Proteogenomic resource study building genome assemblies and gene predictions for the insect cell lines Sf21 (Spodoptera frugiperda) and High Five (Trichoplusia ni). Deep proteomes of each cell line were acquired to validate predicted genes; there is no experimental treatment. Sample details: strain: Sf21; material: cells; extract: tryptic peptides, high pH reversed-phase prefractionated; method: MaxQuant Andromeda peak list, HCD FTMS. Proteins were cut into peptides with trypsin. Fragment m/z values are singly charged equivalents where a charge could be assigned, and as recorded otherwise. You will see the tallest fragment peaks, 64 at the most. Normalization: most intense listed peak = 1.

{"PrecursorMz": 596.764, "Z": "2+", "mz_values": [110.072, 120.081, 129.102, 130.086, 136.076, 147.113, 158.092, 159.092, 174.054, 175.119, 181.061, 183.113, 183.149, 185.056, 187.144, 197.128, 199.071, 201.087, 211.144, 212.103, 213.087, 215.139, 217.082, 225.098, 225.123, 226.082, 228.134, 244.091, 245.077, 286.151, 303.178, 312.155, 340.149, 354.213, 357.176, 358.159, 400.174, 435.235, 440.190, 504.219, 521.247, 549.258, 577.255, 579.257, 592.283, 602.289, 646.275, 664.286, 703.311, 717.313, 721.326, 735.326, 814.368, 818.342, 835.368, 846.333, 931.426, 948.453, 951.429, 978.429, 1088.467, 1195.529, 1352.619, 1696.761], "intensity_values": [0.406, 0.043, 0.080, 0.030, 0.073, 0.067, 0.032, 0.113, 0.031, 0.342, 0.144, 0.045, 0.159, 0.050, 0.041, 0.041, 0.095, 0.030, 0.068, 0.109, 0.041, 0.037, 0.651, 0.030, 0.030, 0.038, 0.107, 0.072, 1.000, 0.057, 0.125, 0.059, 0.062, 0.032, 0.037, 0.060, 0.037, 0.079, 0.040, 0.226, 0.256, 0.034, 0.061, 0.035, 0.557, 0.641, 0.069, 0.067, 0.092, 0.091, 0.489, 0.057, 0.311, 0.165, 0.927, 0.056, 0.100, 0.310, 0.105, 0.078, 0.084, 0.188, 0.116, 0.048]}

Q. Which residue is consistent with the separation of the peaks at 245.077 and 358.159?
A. The distance between the peaks is 113.082, which fits the residue mass of leucine or isoleucine (L/I), 113.084.

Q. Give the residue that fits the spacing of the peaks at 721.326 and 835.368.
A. With a residue mass of 114.043, asparagine (N) matches the gap of 114.042.

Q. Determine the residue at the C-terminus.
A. Arginine, i.e. R.

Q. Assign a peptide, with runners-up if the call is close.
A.
  DELNEAW(diox)QR	90%

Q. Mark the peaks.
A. 158.092 y1-NH3; 159.092 imm. W; 175.119 y1; 201.087 int. EA; 217.082 a2; 226.082 int. NE-H2O; 228.134 int. LN; 244.091 int. NE; 245.077 b2; 286.151 y2-NH3; 303.178 y2; 340.149 b3-H2O; 357.176 int. ELN; 358.159 b3; 504.219 y3-NH3; 521.247 y3; 592.283 y4; 703.311 y5-H2O; 721.326 y5; 818.342 y6-NH3; 835.368 y6; 931.426 y7-NH3; 948.453 y7

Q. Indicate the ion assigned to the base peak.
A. m/z 245.077 is b2: the first 2 residues (DE), charge 1+.

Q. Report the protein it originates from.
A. Spectrin alpha chain isoform X1 (LOC118262349, A0A9R0DVP7, Spodoptera frugiperda), residues 235 to 243; number of other genes with the same peptide: 1.

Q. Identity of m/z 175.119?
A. m/z 175.119 is identified as y1, representing the last residue (R), charge 1+.

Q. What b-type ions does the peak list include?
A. b2 and b3.